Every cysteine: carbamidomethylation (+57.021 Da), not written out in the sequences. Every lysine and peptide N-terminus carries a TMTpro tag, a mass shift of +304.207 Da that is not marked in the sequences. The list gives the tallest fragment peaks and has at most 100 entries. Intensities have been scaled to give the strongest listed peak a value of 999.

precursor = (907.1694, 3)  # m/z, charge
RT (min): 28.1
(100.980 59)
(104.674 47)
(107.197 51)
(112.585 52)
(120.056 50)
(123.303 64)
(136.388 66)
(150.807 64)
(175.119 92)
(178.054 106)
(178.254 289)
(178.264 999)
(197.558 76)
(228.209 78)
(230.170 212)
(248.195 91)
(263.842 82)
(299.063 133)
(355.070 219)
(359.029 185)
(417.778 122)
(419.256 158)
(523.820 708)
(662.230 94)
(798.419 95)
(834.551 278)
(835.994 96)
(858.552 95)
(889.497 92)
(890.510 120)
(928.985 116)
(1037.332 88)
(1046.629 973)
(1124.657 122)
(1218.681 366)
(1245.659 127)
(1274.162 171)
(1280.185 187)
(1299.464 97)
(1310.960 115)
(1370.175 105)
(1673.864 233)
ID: NSKGEVYDGDPDKVQR
Conf.: 90%
Mass error: +3.9 ppm; Intensity explained: 42%; Cleavages seen: 6 of 15; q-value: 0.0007; Source protein: Mitochondrial import inner membrane translocase subunit TIM44 (Timm44, O35857); Position in protein: 403-418; Neutral mass: 2718.486 Da; Order taken from the database: S2-E5, V6-D8, G9-D10, P11-D12, K13-Q15
Identified fragments:
- 175.119: y1
- 834.551: y4
- 417.778: y4++
- 1046.629: y6
- 523.820: y6++
- 1218.681: y8
- 798.419: y11++
- 419.256: b1
- 1124.657: b5
- 1673.864: b10

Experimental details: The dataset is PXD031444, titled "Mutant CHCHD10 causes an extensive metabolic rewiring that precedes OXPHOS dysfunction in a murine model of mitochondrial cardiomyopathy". The sample was sourced from Mus musculus. Heart tissue was minced, homogenized and lysed in 9 M urea, 50 mM Tris pH 8 with phosphatase and protease inhibitors. LC-MS/MS was run on an Orbitrap Fusion Lumos. Sample details: material: heart. Proteins were digested with trypsin. Acquisition details: instrument Orbitrap Fusion Lumos, fragmentation HCD.